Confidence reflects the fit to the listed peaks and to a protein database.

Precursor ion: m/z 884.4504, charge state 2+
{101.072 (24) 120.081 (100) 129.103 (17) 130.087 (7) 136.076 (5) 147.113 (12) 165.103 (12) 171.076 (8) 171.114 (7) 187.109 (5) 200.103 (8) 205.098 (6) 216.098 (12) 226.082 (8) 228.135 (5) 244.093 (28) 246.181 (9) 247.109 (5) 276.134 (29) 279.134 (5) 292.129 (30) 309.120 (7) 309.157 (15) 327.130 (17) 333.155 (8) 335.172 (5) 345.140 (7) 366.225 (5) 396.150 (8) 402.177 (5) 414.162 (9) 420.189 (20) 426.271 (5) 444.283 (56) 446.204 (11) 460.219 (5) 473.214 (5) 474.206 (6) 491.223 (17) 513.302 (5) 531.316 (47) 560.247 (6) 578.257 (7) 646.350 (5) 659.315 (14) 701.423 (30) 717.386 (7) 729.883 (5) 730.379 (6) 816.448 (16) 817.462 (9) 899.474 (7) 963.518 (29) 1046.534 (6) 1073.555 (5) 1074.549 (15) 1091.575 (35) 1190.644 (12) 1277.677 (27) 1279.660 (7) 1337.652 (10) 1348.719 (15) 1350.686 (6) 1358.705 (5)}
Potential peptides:
  SGFQASVQFDGISPTVK (almost certain, 99%)
Modified residues: none
Elemental formula: C79H122N20O26
Calculated mass: 1766.8839 Da
Explained intensity: 73%
Neutral mass: 1766.886 Da
Peaks accounted for:
* 120.081 = imm. F
* 444.283 = y(4)
* 531.316 = y(5)
* 1091.575 = y(10)
* 292.129 = b(3)
* 701.423 = y(7)
* 276.134 = int. FQ
* 963.518 = y(9)
* 1277.677 = y(12)
* 101.072 = imm. Q
* 420.189 = b(4)
* 491.223 = b(5)
* 129.103 = y(1)-H2O
* 816.448 = y(8)
* 1348.719 = y(13)
* 1074.549 = y(10)-NH3
* 659.315 = b(7)-H2O
* 147.113 = y(1)
* 1190.644 = y(11)
* 246.181 = y(2)
* 333.155 = int. GFQ
* 200.103 = int. QA
* 171.114 = int. GI
* 130.087 = y(1)-NH3
* 578.257 = b(6)
* 730.379 = y(14)-NH3 2+
* 560.247 = b(6)-H2O
* 205.098 = int. GF
* 228.135 = int. VQ
* 473.214 = b(5)-H2O
* 402.177 = b(4)-H2O
* 513.302 = y(5)-H2O
* 1073.555 = y(10)-H2O
* 729.883 = y(14)-H2O 2+
* 426.271 = y(4)-H2O
* 187.109 = int. SV

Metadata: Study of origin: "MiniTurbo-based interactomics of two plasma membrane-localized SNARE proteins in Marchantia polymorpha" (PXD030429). Sampled organism(s): Marchantia polymorpha. Digestion protease: trypsin. Acquisition details: instrument Q Exactive, fragmentation HCD.